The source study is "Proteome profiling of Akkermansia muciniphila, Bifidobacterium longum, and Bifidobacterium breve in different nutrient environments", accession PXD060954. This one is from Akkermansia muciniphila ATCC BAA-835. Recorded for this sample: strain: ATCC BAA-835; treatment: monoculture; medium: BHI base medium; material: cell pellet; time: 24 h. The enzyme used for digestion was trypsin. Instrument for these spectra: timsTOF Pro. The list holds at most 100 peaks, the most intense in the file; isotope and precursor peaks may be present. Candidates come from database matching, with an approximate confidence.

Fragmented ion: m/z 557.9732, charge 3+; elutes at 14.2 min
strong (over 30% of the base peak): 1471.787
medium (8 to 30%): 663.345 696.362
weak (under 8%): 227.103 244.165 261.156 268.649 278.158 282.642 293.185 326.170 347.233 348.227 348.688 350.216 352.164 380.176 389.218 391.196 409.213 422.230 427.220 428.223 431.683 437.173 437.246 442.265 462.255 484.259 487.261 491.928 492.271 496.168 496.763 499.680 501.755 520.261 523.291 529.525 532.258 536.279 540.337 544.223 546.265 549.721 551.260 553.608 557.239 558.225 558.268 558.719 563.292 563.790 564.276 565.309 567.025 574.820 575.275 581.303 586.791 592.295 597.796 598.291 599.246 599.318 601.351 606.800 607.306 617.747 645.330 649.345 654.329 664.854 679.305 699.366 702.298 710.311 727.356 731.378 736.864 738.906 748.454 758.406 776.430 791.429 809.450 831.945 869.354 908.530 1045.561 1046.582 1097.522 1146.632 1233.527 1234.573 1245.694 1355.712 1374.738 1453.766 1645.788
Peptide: TVPEVTHVLPHDSLK
Confidence in the match: 0.99
Other possibilities: -
Mass error: -0.8 ppm | Share of listed intensity explained: 63% | Backbone bonds with an ion: 10 of 14 | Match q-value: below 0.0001 | Species: Akkermansia muciniphila | Residues the ladder does not order: T1-V2, H7-V8, S13-K15
Peaks accounted for:
| m/z | ion |
|---|---|
| 227.10 | PE internal |
| 326.17 | VPE internal |
| 347.23 | y3 |
| 348.69 | y6 2+ |
| 350.22 | HVL internal |
| 427.22 | b4 |
| 462.26 | y4 |
| 523.29 | y9 2+ |
| 564.28 | PEVTH internal |
| 565.31 | y10-NH3 2+ |
| 581.30 | y5-H2O |
| 599.32 | y5 |
| 663.35 | b12 2+ |
| 696.36 | y6 |
| 809.45 | y7 |
| 1146.63 | y10 |
| 1245.69 | y11 |
| 1374.74 | y12 |
| 1453.77 | y13-H2O |
| 1471.79 | y13 |